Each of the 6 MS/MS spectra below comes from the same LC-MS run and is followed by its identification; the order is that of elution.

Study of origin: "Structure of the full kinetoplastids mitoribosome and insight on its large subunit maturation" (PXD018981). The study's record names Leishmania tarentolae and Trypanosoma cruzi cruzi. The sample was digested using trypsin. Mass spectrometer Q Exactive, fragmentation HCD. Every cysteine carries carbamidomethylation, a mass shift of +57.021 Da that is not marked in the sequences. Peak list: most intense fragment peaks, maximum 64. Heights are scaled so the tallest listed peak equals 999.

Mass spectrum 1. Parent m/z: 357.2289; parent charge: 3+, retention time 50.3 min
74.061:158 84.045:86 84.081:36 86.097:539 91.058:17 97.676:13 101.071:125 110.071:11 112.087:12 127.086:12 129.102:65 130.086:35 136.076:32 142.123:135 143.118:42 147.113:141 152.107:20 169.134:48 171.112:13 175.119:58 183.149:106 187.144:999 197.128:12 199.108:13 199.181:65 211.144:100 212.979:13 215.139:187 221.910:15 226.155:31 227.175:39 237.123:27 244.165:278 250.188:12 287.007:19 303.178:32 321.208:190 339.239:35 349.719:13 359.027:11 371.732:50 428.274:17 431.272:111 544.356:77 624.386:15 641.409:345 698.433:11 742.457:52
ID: TIITPLKQR
Match probability: 0.99
Share of listed intensity explained: 78% | Cleavages seen: 7 of 8 | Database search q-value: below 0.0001 | Species: Leishmania tarentolae
Fragment ions: 175.119 y1, 303.178 y2, 431.272 y3, 544.356 y4, 641.409 y5, 321.208 y5++, 742.457 y6, 371.732 y6++, 428.274 y7++, 215.139 b2, 624.386 y5-NH3, 197.128 b2-H2O, 74.061 a1, 187.144 a2, 171.112 int. TP-CO, 183.149 int. PL-CO, 199.108 int. TP, 199.181 int. II-CO, 211.144 int. PL, 227.175 int. II, 339.239 int. PLK, 84.045 imm Q-NH3, 84.081 imm K-NH3, 86.097 imm L/I, 101.071 imm Q, 112.087 imm R-NH3

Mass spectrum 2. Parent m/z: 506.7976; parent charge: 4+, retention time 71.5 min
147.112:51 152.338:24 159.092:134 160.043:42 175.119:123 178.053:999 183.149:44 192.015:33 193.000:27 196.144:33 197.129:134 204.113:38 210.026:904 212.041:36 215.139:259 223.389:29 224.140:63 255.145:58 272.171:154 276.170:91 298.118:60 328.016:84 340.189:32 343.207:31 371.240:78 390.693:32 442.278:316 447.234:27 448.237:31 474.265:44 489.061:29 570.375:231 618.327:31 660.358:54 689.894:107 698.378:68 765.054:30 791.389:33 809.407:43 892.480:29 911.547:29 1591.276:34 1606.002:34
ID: ELFKKPLEQNNIKAVPR
Match probability: 0.90
Share of listed intensity explained: 29% | Cleavages seen: 7 of 16 | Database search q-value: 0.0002 | Species: Leishmania tarentolae
Fragment ions: 175.119 y1, 272.171 y2, 371.240 y3, 442.278 y4, 570.375 y5, 911.547 y8, 689.894 y12++, 255.145 y2-NH3, 215.139 a2, 340.189 int. PLE

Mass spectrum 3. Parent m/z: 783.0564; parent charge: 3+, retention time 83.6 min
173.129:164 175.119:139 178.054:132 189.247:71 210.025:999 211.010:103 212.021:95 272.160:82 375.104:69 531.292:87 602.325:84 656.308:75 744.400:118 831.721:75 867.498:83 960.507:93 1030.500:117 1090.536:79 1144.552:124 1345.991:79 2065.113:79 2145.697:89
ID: VTVTKDDTVMLNGGGDAAAVQER
Match probability: 0.90
Share of listed intensity explained: 30% | Cleavages seen: 7 of 22 | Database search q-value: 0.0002
Fragment ions: 175.119 y1, 531.292 y4, 602.325 y5, 744.400 y7, 1030.500 y11, 1144.552 y12, 1090.536 b10, 173.129 a2

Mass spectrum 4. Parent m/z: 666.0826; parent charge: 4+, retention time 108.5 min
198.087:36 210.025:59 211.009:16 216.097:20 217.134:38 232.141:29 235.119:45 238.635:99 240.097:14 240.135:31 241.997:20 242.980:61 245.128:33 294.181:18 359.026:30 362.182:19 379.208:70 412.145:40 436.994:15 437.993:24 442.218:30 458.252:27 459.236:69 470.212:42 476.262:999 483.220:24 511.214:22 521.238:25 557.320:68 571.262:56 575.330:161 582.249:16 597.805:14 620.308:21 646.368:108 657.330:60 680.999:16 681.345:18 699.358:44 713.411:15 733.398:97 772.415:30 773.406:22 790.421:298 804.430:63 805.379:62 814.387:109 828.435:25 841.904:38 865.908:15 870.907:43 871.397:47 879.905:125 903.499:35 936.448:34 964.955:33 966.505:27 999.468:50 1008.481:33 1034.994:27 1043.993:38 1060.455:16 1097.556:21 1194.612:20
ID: FGQHTKPMGREDVGSMLGSAVPFGR
Match probability: 0.99
Share of listed intensity explained: 77% | Cleavages seen: 12 of 24 | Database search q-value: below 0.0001 | Species: Leishmania tarentolae
Fragment ions: 232.141 y2, 379.208 y3, 476.262 y4, 238.635 y4++, 575.330 y5, 646.368 y6, 733.398 y7, 790.421 y8, 903.499 y9, 470.212 b4, 571.262 b5, 699.358 b6, 814.387 b15++, 879.905 b16++, 936.448 b17++, 964.955 b18++, 1008.481 b19++, 1043.993 b20++, 362.182 y3-NH3, 458.252 y4-H2O, 459.236 y4-NH3, 772.415 y8-H2O, 681.345 b6-H2O, 805.379 b15-H2O++, 870.907 b16-H2O++, 871.397 b16-NH3++, 999.468 b19-H2O++, 1034.994 b20-H2O++, 442.218 a4, 198.087 int. GSA-H2O, 216.097 int. GSA, 217.134 int. PF-CO, 245.128 int. PF

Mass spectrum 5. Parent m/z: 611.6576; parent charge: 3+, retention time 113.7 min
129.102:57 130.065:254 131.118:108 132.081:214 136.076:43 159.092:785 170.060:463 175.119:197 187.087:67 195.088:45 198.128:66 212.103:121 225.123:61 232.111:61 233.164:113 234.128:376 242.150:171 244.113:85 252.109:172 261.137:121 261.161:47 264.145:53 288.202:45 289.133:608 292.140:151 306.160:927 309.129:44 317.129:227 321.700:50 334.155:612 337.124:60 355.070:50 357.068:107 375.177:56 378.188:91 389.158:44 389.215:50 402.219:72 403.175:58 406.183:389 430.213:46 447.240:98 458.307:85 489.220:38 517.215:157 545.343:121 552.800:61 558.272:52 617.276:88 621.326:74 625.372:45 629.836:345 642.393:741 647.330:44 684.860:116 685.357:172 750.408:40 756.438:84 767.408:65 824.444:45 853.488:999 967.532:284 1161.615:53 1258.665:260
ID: WFIQPGHNPNPSGLLR
Match probability: 0.99
Share of listed intensity explained: 67% | Cleavages seen: 13 of 15 | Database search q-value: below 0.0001 | Species: Leishmania tarentolae
Fragment ions: 175.119 y1, 288.202 y2, 458.307 y4, 545.343 y5, 642.393 y6, 321.700 y6++, 756.438 y7, 853.488 y8, 967.532 y9, 552.800 y10++, 1161.615 y11, 1258.665 y12, 629.836 y12++, 750.408 y14++, 334.155 b2, 447.240 b3, 625.372 y6-NH3, 621.326 y12-NH3++, 684.860 y13-H2O++, 685.357 y13-NH3++, 558.272 b4-NH3, 306.160 a2, 195.088 int. GH, 212.103 int. NP, 233.164 int. FI-CO, 242.150 int. IQ, 252.109 int. HN, 261.161 int. FI, 292.140 int. PGH, 309.129 int. GHN, 389.215 int. FIQ, 406.183 int. PGHN, 617.276 int. PGHNPN, 159.092 imm W

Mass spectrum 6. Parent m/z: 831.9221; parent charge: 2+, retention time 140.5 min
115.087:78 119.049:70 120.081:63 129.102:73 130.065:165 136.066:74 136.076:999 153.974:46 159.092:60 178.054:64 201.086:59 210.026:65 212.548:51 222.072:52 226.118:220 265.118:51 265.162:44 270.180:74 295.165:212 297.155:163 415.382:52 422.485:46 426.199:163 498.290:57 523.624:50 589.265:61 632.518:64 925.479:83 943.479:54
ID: VGLLDGTWTPQAEYL
Match probability: 0.90
Share of listed intensity explained: 69% | Cleavages seen: 4 of 14 | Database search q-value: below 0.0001 | Species: Leishmania tarentolae
Fragment ions: 295.165 y2, 270.180 b3, 498.290 b5, 943.479 b9, 925.479 b9-H2O, 129.102 a2, 201.086 int. AE, 226.118 int. PQ, 297.155 int. PQA, 426.199 int. PQAE, 589.265 int. PQAEY, 136.076 imm Y, 159.092 imm W